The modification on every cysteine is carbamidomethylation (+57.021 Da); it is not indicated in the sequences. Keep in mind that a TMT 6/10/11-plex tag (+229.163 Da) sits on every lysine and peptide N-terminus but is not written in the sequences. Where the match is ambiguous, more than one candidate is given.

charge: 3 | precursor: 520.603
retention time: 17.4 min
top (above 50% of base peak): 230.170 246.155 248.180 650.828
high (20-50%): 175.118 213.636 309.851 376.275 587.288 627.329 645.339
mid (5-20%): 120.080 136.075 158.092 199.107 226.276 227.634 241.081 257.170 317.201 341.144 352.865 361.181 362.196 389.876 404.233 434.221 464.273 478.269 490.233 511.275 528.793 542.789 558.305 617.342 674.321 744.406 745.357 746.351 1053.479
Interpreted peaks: 175.118 y1 +R, 490.233 y6, 587.288 y7 +P, 674.321 y8 +S, 745.357 y9 +A, 317.201 b1 +S, 404.233 b2 +S, 558.305 b4 +PG, 645.339 b5 +S, 744.406 b6 +V, 158.092 y1-NH3, 627.329 b5-H2O, 617.342 a5, 230.170 cleaved tag
Proposed peptide: SSPGSVAASPSGGGGR, near certain
Modifications: only the fixed ones
Intensity explained: 33%
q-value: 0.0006
Order not fixed by the main ion series: P3-G4, S11-G15

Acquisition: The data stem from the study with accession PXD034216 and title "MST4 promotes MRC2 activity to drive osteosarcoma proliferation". Species of origin: Homo sapiens. Recorded for this sample: strain: SaOS-2; material: osteosarcoma cells; tmt mix: MST4 overexpression and empty vector control, three replicates each. Proteolytic enzyme: trypsin. Acquired on Orbitrap Fusion with HCD.